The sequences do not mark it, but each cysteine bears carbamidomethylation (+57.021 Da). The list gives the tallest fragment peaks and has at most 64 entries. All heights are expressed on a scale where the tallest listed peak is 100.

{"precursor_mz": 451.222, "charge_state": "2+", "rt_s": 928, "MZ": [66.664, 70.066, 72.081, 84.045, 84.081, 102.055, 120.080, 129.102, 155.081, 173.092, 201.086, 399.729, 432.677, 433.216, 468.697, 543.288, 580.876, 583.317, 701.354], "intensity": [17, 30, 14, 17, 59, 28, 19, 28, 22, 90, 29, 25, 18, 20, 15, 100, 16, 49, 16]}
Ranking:
1. AEGTPNQGK (prob. 60%)
2. another sequence or form (prob. 40%)
Assigned peaks: y5 = 543.288; y7 = 701.354; b2 = 201.086; y1-H2O = 129.102; a2 = 173.092; Imm-P = 70.066; Imm-E-H2O = 84.045; Imm-K-NH3 = 84.081; Imm-E = 102.055

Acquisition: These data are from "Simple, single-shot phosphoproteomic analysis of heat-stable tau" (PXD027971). Species listed for the study: Macaca mulatta and Rattus norvegicus. The digest was prepared with trypsin. Measured on Q Exactive.